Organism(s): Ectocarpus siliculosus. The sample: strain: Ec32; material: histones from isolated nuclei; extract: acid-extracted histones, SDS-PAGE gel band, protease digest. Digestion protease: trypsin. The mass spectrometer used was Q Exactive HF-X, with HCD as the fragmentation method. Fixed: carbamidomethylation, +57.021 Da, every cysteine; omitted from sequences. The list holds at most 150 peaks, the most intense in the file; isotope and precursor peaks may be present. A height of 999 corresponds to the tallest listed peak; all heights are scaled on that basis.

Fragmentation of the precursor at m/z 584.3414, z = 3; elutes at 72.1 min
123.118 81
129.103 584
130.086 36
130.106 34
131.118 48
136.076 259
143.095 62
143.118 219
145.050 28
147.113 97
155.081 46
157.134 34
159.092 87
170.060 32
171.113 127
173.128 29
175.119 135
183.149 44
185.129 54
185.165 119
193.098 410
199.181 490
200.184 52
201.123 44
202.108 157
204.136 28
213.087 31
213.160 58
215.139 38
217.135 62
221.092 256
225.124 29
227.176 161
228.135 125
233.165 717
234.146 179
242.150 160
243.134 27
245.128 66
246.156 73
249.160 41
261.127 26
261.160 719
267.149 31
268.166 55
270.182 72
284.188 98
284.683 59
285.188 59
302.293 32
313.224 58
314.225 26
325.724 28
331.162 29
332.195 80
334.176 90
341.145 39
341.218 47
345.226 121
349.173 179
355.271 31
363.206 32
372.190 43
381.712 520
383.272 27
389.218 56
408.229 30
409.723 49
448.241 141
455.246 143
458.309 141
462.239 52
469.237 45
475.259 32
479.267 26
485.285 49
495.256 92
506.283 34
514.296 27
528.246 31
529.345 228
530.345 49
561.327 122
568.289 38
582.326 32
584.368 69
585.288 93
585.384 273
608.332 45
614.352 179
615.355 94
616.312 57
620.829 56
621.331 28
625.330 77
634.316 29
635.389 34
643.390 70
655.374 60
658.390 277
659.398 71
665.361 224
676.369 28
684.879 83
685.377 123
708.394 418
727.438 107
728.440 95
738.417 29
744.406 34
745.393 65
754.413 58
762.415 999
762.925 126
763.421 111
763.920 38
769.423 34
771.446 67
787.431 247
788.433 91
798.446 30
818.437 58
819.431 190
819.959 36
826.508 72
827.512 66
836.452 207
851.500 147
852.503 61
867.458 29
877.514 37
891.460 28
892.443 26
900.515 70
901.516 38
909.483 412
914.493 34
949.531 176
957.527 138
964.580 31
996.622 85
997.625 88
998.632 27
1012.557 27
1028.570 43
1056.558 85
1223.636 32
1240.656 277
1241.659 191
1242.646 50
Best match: LLGVKPDQLEEALVAR
Assignment confidence: 0.99
Modifications: none; Molecular formula: C78H135N21O24; Monoisotopic mass: 1749.9989 Da; Share of listed intensity explained: 21%; Bond coverage: 12 of 15; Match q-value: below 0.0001; Organism: Ectocarpus siliculosus
Identified fragments:
175.119,y1
199.181,a2
200.184,a2 isotope
227.176,b2
246.156,y2
345.226,y3
458.309,y4
506.283,y9-NH3^2
529.345,y5
530.345,y5 isotope
620.829,y11^2
621.331,y11^2 isotope
658.390,y6
659.398,y6 isotope
676.369,y12-NH3^2
684.879,y12^2
685.377,y12^2 isotope
754.413,y14-NH3^2
769.423,y7-H2O
787.431,y7
788.433,y7 isotope
851.500,b8
852.503,b8 isotope
900.515,y8
901.516,y8 isotope
964.580,b9
1028.570,y9
1223.636,y11-NH3
1240.656,y11
1241.659,y11 isotope
Looks chimeric with: GYLQFLVDSK, charge 2, m/z 585.31; its peaks: y1 147.113, b2 221.092, y2 234.146, b3 334.176, y3 349.173, y4 448.241, y5 561.327, y6 708.394, y7 836.452, y8 949.531